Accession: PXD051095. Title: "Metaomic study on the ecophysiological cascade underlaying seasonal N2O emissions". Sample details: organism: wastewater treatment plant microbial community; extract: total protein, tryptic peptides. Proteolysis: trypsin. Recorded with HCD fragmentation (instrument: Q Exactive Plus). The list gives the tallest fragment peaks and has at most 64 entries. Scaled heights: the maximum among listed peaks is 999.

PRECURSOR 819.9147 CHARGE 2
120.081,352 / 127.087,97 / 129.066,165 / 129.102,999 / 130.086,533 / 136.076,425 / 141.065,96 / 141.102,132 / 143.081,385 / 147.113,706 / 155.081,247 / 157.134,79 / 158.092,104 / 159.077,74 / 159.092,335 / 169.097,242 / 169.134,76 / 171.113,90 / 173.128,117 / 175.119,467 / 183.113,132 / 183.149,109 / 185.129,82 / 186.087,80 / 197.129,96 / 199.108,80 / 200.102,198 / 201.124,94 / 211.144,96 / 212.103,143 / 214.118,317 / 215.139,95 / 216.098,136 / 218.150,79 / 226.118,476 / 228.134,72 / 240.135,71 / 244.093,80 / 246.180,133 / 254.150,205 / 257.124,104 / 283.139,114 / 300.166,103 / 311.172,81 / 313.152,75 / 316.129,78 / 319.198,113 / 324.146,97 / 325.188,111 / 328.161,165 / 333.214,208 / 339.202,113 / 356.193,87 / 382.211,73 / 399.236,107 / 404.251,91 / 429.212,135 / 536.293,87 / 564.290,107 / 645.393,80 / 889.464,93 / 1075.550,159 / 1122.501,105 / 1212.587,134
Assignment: AGAAGVHWEDQLASVK 98%
Molecular formula: C72H111N21O23 | Monoisotopic mass: 1637.8162 Da | Precursor mass error: -0.8 ppm | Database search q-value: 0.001 | Neutral mass: 1637.815 Da
Marked peaks: 129.102: y1-H2O; 147.113: y1; 130.086: y1-NH3; 159.092: immonium W; 333.214: y3; 200.102: b3; 328.161: b5; 129.066: b2; 1075.550: y9; 246.180: y2; 564.290: b7; 1122.501: b11; 257.124: GAAG internal; 300.166: a5; 889.464: y8; 404.251: y4; 536.293: a7; 645.393: y6; 228.134: AGV internal